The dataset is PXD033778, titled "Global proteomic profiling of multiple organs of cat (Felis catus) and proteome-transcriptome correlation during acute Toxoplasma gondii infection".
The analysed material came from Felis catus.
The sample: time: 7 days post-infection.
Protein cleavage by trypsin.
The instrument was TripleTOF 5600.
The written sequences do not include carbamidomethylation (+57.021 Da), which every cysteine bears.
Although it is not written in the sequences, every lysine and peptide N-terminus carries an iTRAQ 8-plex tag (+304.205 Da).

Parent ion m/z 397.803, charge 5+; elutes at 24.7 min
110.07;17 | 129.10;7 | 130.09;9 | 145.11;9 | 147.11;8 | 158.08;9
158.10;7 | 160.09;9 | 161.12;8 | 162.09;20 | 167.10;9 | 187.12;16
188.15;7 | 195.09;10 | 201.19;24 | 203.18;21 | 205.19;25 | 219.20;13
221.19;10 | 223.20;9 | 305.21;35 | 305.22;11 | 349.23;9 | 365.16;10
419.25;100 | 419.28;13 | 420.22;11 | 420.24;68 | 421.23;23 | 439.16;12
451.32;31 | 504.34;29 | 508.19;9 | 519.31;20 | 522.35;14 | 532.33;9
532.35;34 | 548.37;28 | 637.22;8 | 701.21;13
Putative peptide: DVLDMGHDEM[Oxidation]AK [0.55]; alternatively DVLDM[Oxidation]GHDEMAK [0.35]
Species: Felis catus
Neutral mass: 1983.979 Da
Matched peaks for the first candidate: 451.32 is y1; 522.35 is y2; 420.24 is b1; 519.31 is b2; 504.34 is y2-H2O; 439.16 is int. GHDE; 110.07 is imm. H; 305.21 is intact tag